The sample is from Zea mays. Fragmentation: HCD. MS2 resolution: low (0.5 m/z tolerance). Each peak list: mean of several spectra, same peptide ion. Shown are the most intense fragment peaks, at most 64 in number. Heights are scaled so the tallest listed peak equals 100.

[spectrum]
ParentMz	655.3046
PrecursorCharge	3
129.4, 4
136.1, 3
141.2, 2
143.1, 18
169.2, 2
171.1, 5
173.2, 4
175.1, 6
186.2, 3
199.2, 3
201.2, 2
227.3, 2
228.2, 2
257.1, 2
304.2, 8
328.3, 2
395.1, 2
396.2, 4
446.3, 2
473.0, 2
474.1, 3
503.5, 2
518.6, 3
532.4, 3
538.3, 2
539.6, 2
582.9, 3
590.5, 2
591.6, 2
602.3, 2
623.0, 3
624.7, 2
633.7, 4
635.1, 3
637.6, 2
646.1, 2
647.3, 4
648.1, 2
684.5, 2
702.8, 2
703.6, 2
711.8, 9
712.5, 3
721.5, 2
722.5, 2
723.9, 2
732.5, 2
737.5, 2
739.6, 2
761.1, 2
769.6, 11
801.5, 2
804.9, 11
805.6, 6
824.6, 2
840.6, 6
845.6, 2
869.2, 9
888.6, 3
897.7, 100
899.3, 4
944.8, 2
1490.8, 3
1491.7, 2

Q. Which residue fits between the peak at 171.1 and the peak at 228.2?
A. The gap amounts to 57.1; the matching residue is glycine (G) at residue mass 57.0.

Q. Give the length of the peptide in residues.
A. Residue count: 18.

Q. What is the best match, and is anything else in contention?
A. AVGGAADEEEFRAEVEER [0.99]

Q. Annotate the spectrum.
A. 897.7 y16++, 143.1 a2+, 769.6 y12++, 804.9 y13++, 711.8 y11++, 869.2 y15++, 304.2 y2+, 840.6 y14++, 175.1 y1+, 171.1 b2+, 647.3 y10++, 532.4 y4+, 582.9 y9++, 888.6 y7+, 328.3 a5+, 228.2 b3+

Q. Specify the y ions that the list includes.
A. y1, y2, y4, y7, y9, y10, y11, y12, y13, y14, y15 and y16.